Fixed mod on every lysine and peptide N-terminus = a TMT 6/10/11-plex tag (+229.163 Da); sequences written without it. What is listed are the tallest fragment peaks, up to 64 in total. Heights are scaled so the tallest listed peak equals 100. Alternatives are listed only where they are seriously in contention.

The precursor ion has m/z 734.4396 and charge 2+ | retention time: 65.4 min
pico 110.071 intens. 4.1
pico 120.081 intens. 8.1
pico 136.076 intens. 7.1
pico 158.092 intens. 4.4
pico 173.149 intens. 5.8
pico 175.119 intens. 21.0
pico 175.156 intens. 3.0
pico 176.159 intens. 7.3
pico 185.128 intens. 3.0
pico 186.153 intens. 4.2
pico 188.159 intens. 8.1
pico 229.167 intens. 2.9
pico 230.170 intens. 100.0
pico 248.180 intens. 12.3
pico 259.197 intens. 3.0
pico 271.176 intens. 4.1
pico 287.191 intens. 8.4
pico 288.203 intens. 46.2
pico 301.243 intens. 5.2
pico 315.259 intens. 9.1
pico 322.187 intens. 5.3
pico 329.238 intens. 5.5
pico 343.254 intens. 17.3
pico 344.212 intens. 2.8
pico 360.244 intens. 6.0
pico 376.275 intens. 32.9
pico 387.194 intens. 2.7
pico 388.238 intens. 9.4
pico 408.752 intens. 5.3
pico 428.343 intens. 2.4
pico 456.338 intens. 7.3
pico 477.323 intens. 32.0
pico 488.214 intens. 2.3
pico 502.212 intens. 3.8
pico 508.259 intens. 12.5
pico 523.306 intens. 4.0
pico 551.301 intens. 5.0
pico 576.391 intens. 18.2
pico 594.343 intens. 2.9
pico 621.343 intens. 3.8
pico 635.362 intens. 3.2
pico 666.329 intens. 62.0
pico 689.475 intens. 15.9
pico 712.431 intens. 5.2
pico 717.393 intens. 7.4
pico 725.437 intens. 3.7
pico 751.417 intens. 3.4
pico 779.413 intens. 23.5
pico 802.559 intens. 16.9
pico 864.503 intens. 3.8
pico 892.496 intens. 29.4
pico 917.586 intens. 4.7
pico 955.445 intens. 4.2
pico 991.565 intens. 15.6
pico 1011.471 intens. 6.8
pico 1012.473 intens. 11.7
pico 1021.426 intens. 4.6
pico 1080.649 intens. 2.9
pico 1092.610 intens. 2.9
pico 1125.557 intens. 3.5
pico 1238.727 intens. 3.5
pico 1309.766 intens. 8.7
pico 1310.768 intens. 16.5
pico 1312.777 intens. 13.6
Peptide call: GTYDILVTK
Chance of being right: 99%
Close rivals: none close
PTMs: only the fixed ones | Theoretical neutral mass: 1466.8750 Da | Precursor mass error: -7.1 ppm | Bonds covered: 8 of 8 | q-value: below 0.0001 | Measured neutral mass: 1466.865 Da
Peak labels:
| m/z | ion |
|---|---|
| 136.076 | Y immonium |
| 230.170 | cleaved tag |
| 259.197 | a1 |
| 287.191 | b1 |
| 360.244 | a2 |
| 376.275 | y1 |
| 388.238 | b2 |
| 477.323 | y2 |
| 523.306 | a3 |
| 551.301 | b3 |
| 576.391 | y3 |
| 666.329 | b4 |
| 689.475 | y4 |
| 725.437 | precursor-H2O++ |
| 751.417 | a5 |
| 779.413 | b5 |
| 802.559 | y5 |
| 864.503 | a6 |
| 892.496 | b6 |
| 917.586 | y6 |
| 991.565 | b7 |
| 1080.649 | y7 |
| 1092.610 | b8 |

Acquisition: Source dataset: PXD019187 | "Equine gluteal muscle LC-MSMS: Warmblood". Sample from Equus caballus. Conditions of this sample: strain: Warmblood; material: gluteus medius muscle; mixed groups: myofibrillar myopathy and control horses in one TMT10 set; extract: RIPA buffer protein extract, tryptic peptides. Protease used: trypsin. MS instrument: Q Exactive HF.